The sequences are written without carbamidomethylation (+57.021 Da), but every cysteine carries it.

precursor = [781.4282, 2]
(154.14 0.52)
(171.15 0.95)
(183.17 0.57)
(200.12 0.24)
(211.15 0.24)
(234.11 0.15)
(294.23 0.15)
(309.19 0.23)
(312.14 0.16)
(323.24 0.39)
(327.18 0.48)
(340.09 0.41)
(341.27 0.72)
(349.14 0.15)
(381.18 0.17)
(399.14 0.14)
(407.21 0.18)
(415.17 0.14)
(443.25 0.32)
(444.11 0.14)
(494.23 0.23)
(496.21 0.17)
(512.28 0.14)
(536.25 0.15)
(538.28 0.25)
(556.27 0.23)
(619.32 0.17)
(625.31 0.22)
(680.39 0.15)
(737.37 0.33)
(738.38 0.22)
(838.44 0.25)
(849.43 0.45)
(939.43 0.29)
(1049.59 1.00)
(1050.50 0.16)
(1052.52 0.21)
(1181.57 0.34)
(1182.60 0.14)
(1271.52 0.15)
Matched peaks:
y2: 234.11
y3: 349.14
y4: 496.21
y6: 680.39
y7: 737.37
y8: 838.44
y9: 939.43
y10: 1052.52
y11: 1181.57
b2: 171.15
b4: 381.18
y11 isotope: 1182.60
Top hit: GIPIELTTGALFDSK
How sure: near certain, 99%
Modified residues: none
Theoretical neutral mass: 1560.8399 Da
Intensity explained: 28%
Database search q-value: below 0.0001
Protein: Methyl-accepting chemotaxis sensory transducer (Tery_3246, Q10ZG4)
Protein positions: 565-579
Protein's organism: Trichodesmium erythraeum
Neutral mass: 1560.842 Da
Residues whose order the peaks leave open: G1-I2, P3-I4, A10-L11, S14-K15

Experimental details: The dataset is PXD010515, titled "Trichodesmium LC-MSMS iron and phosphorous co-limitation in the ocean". The origin of the sample is Trichodesmium erythraeum IMS101. Experimental condition: strain: IMS101. The enzyme used for digestion was trypsin. The experiment used Orbitrap Fusion as its mass spectrometer. Expect fragment mass errors of up to 0.5 m/z.